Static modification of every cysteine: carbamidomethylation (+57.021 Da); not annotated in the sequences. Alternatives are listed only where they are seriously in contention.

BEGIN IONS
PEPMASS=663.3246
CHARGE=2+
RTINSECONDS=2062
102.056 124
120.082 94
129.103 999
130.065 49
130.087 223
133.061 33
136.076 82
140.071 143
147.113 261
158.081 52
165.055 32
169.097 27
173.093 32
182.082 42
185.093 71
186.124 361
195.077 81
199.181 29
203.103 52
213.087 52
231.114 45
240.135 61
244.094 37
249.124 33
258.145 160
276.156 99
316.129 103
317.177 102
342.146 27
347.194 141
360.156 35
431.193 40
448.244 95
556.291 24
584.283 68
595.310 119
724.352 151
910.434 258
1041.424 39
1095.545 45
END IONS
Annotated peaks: y1-H2O+ (129.103), int(GK) (186.124), y1+ (147.113), y7+ (910.434), y1-NH3+ (130.087), y2-H2O+ (258.145), y6+ (724.352), y3+ (347.194), a1+ (102.056), y5+ (595.310), int(WE) (316.129), y2+ (276.156), y4+ (448.244), immonium F (120.082), b5-H2O+ (584.283), a2+ (203.103), b2-H2O+ (213.087), int(FT-H2O) (231.114), y9+ (1095.545), b7-NH3++ (431.193), int(FT) (249.124), int(TA) (173.093)
Best match: ETGKWEFTAEK
Match probability: 0.99
Chemical formula: C60H88N14O20
Mass error: +3.6 ppm
Intensity explained: 79%
Bonds covered: 8 of 10
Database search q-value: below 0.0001
Neutral mass: 1324.635 Da

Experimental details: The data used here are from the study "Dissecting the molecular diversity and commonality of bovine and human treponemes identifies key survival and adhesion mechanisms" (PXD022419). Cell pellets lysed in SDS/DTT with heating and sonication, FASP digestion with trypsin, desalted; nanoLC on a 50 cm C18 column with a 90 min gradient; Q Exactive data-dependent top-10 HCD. Sample details: material: cell pellet. Protein cleavage by trypsin. Instrument: Q Exactive.